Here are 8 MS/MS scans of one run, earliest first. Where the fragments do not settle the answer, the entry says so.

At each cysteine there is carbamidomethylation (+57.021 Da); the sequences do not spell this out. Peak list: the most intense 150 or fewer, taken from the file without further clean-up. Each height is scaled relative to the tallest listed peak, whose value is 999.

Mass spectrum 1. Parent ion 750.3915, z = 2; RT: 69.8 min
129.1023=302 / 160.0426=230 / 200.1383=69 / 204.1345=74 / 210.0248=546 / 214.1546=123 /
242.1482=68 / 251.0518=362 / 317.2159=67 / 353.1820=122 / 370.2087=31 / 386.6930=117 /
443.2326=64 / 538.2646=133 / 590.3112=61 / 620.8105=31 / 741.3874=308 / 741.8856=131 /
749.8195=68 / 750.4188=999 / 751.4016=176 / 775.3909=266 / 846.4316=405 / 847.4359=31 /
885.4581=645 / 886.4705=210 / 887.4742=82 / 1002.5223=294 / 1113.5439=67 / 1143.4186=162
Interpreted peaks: [(204.13, "y2"), (317.22, "y3"), (590.31, "y6"), (775.39, "y8"), (846.43, "y9"), (1002.52, "y11"), (242.15, "b2"), (370.21, "b3"), (129.10, "y1-H2O"), (1113.54, "y12-NH3"), (620.81, "y13-H2O++"), (353.18, "b3-NH3"), (538.26, "b5-NH3"), (214.15, "a2"), (741.39, "parent-H2O++"), (741.89, "parent-H2O++ iso1"), (847.44, "y9 iso1")]
Peptide call: QLQQGVAGQTGDLGK, near certain, 99%
Molecular formula: C62H106N20O23
Precursor mass error: -3.7 ppm
Share of listed intensity explained: 40%
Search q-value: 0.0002
Precursor neutral mass: 1498.768 Da
Residues the ladder does not order: Q1-L2, G5-V6, G8-Q9, T10-D12, G14-K15

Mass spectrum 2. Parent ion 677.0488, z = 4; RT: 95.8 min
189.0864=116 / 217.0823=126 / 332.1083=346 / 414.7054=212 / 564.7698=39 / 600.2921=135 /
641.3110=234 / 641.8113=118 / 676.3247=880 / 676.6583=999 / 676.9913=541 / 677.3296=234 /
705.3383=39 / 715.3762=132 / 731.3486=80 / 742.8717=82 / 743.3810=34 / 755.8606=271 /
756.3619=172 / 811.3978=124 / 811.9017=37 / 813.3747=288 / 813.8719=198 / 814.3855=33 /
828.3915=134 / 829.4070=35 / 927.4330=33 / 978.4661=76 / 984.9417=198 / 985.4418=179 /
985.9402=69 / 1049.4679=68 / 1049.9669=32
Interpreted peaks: [(641.31, "y12++"), (705.34, "y13++"), (755.86, "y14++"), (813.37, "y15++"), (927.43, "y17++"), (984.94, "y18++"), (1049.47, "y19++"), (217.08, "b2"), (332.11, "b3"), (189.09, "a2"), (641.81, "y12++ iso1"), (756.36, "y14++ iso1"), (813.87, "y15++ iso1"), (985.44, "y18++ iso1"), (985.94, "y18++ iso2"), (1049.97, "y19++ iso1")]
Peptide call: SEDLYEDDLDTQGSSGPRHPMAER, very likely, 90%
Molecular formula: C110H169N33O45S
Precursor mass error: -0.4 ppm
Share of listed intensity explained: 40%
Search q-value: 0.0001
Precursor neutral mass: 2704.166 Da
Residues the ladder does not order: S1-E2, L4-Y5, D8-L9, G13-R24

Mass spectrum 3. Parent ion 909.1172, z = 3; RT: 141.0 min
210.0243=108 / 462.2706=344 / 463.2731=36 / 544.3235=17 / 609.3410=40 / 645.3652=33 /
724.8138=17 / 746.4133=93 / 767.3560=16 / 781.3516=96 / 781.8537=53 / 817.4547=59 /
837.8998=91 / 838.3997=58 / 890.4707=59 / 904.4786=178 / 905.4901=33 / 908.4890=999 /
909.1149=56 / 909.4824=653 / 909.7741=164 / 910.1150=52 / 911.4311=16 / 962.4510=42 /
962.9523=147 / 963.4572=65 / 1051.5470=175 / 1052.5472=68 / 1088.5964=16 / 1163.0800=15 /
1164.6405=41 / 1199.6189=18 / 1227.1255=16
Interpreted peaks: [(544.32, "y6"), (645.37, "y7"), (746.41, "y8"), (817.45, "y9"), (904.48, "y10"), (1051.55, "y11"), (1164.64, "y12"), (724.81, "b11++"), (781.35, "b12++"), (837.90, "b13++"), (911.43, "b14++"), (909.11, "parent+++"), (781.85, "b12++ iso1"), (838.40, "b13++ iso1"), (905.49, "y10 iso1"), (1052.55, "y11 iso1")]
Peptide call: LCKECENREQTLLFSATTGGAALR, very likely, 90%
Molecular formula: C113H189N35O39S2
Precursor mass error: -0.9 ppm
Share of listed intensity explained: 28%
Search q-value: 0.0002
Precursor neutral mass: 2724.330 Da
Residues the ladder does not order: L1-T11, G19-R24

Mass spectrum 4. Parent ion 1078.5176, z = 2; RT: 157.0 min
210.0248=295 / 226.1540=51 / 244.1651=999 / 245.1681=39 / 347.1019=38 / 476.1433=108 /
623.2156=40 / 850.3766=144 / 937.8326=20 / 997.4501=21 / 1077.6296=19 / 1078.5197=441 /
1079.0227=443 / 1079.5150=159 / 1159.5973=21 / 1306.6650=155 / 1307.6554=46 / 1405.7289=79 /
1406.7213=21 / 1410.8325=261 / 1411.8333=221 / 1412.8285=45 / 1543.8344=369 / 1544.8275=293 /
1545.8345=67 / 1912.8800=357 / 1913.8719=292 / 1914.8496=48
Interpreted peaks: [(244.17, "y2"), (1159.60, "y11"), (1306.67, "y12"), (1405.73, "y13"), (347.10, "b3"), (476.14, "b4"), (623.22, "b5"), (850.38, "b7"), (997.45, "b8"), (1912.88, "b17"), (226.15, "y2-H2O"), (1078.52, "parent++"), (245.17, "y2 iso1"), (1079.02, "parent++ iso1"), (1079.52, "parent++ iso2"), (1406.72, "y13 iso1"), (1913.87, "b17 iso1")]
Peptide call: CADEFKVFTNINSATVDPK, very likely, 90%
Molecular formula: C94H146N24O32S
Precursor mass error: -2.3 ppm
Share of listed intensity explained: 67%
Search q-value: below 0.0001
Precursor neutral mass: 2155.021 Da
Residues the ladder does not order: C1-D3, T9-D17, P18-K19

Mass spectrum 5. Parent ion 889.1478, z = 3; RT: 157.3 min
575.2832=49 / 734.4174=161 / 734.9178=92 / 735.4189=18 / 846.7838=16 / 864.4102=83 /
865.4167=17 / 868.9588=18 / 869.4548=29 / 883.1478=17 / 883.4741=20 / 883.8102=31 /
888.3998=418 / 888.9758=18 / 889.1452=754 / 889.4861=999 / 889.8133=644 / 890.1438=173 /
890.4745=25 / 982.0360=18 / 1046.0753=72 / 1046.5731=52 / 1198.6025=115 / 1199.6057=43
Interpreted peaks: [(575.28, "y5"), (734.42, "y13++"), (1198.60, "b11"), (982.04, "b18++"), (1046.08, "b19++"), (883.15, "parent-H2O+++"), (889.15, "parent+++"), (734.92, "y13++ iso1"), (735.42, "y13++ iso2"), (889.49, "parent+++ iso1"), (889.81, "parent+++ iso2"), (890.14, "parent+++ iso3"), (1046.57, "b19++ iso1"), (1199.61, "b11 iso1")]
Peptide call: RQAIGSEEVIDVRPADLLKPEMAK, toss-up, 60%
Precursor neutral mass: 2664.422 Da

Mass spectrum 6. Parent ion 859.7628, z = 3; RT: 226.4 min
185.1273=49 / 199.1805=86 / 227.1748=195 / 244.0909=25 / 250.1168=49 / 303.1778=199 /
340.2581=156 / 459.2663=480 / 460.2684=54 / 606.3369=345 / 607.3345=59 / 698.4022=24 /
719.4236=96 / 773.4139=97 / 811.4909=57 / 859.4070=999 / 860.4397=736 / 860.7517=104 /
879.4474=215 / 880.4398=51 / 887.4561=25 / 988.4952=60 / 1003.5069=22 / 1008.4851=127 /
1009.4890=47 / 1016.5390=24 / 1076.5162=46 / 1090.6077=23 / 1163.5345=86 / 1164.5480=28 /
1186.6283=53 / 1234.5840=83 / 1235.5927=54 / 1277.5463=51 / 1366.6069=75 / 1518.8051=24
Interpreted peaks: [(303.18, "y2"), (459.27, "y4"), (606.34, "y5"), (719.42, "y6"), (879.45, "y7"), (1008.49, "y8"), (1366.61, "y11"), (227.17, "b2"), (340.26, "b3"), (811.49, "b8"), (199.18, "a2"), (244.09, "int(DQ)"), (460.27, "y4 iso1"), (607.33, "y5 iso1"), (1009.49, "y8 iso1")]
Peptide call: LLLLSDGVIDTADDQECLFGVQR, very likely, 90%
Molecular formula: C111H181N29O39S
Precursor mass error: -4.9 ppm
Share of listed intensity explained: 45%
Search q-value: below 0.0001
Precursor neutral mass: 2576.267 Da
Residues the ladder does not order: L4-V8, I9-A12, D13-Q15, G20-V21, Q22-R23

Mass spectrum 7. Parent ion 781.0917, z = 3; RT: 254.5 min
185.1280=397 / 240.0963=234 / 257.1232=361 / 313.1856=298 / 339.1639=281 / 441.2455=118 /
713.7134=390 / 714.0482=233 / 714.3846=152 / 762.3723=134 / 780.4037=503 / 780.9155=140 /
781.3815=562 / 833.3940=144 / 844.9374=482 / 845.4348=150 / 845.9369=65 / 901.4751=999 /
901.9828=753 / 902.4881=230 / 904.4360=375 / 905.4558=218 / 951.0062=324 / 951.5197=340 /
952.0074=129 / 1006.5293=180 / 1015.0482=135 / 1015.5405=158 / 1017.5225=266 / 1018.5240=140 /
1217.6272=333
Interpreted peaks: [(762.37, "y6"), (833.39, "y7"), (904.44, "y8"), (1017.52, "y9"), (1217.63, "y11"), (844.94, "y15++"), (901.48, "y16++"), (951.01, "y17++"), (1015.05, "y18++"), (185.13, "b2"), (313.19, "b3"), (441.25, "b4"), (1006.53, "y18-NH3++"), (257.12, "int(QQ)"), (845.43, "y15++ iso1"), (845.94, "y15++ iso2"), (901.98, "y16++ iso1"), (902.49, "y16++ iso2"), (1018.52, "y9 iso1")]
Peptide call: ALQQVLEQTLSLLAAKEDNEK, near certain, 99%
Molecular formula: C101H173N27O36
Precursor mass error: -0.2 ppm
Share of listed intensity explained: 64%
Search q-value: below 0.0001
Precursor neutral mass: 2340.253 Da
Residues the ladder does not order: A1-L2, E7-L10, S11-L12, K16-K21

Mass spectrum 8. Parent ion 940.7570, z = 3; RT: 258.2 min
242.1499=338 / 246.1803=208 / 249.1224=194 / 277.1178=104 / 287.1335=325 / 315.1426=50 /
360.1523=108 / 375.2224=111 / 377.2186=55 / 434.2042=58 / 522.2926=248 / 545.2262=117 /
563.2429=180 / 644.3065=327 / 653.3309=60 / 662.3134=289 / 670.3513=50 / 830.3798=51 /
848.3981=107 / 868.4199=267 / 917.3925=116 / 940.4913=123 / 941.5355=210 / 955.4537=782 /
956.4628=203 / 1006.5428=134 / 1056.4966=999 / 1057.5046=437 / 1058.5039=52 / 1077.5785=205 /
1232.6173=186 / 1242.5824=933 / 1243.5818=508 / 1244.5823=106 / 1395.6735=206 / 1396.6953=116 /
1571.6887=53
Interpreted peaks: [(246.18, "y2"), (375.22, "y3"), (522.29, "y4"), (653.33, "y5"), (868.42, "y7"), (955.45, "y8"), (1056.50, "y9"), (1242.58, "y10"), (277.12, "b2"), (563.24, "b5"), (662.31, "b6"), (848.40, "b7"), (360.15, "b3-H2O"), (644.31, "b6-H2O"), (830.38, "b7-H2O"), (249.12, "a2"), (287.13, "int(TGQ)"), (315.14, "int(WQ)"), (434.20, "int(FTGQ)"), (956.46, "y8 iso1"), (1057.50, "y9 iso1"), (1058.50, "y9 iso2"), (1243.58, "y10 iso1"), (1244.58, "y10 iso2")]
Peptide call: EFTGQVWSWQNSQWTSNTMFEVK, very likely, 90%
Molecular formula: C128H178N32O39S
Precursor mass error: -5.6 ppm
Share of listed intensity explained: 78%
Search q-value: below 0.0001
Precursor neutral mass: 2819.249 Da
Residues the ladder does not order: E1-F2, T3-Q5, S8-Q13, N17-T18, V22-K23

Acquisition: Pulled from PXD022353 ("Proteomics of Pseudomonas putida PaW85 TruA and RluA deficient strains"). Origin (species): Pseudomonas putida KT2440. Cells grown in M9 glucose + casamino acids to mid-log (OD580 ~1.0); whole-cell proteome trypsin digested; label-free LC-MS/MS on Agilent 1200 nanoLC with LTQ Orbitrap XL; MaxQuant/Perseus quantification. The sample: strain: PaW85 (KT2440 isogenic); material: whole cells; genotype: rluA deletion; medium: M9 glucose + casamino acids; time: mid-log phase. Protein digestion was performed with trypsin. Instrument used: LTQ Orbitrap XL.